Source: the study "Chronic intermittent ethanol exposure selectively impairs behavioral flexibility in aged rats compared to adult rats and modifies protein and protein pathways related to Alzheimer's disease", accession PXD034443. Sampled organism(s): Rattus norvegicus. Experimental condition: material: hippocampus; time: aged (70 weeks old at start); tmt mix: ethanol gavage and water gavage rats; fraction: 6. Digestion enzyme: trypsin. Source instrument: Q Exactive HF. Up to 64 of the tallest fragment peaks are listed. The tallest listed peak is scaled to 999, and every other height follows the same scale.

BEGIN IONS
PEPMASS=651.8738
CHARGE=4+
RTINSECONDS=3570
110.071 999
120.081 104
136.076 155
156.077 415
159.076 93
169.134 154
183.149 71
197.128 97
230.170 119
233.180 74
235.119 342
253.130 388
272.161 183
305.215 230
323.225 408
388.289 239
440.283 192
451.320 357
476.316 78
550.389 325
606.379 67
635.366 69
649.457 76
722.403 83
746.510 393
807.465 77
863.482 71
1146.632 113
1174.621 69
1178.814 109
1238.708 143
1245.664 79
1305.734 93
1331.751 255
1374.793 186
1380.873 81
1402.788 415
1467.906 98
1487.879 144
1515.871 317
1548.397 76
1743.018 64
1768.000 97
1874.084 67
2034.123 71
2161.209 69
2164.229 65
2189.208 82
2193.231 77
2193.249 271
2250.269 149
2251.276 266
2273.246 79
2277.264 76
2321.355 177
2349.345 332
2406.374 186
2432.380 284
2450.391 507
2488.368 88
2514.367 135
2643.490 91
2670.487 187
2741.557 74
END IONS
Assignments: y1+ +K(tmtpro) at 451.320; y2+ +V at 550.389; y3+ +V at 649.457; y4+ +P at 746.510; y5+ +K(tmtpro) at 1178.814; y7+ +SD at 1380.873; y8+ +S at 1467.906; y11+ +SST at 1743.018; y13+ +QY at 2034.123; b2+ +SA at 159.076; b3+ +L at 272.161; imm Y at 136.076; intact tag at 305.215
Sequence: SALLSVQYSSTSSDK(tmtpro)PVVK(tmtpro)
Reliability: 99%
Modifications: a TMTpro tag on K15 and a TMTpro tag on K19 | Chemical formula: C103[13C]14H196N24[15N]4O37 | Matched intensity: 19% | Backbone bonds with an ion: 11 of 18 | Residues the ladder does not order: S1-A2, L4-V6, Q7-Y8, S9-T11, S13-D14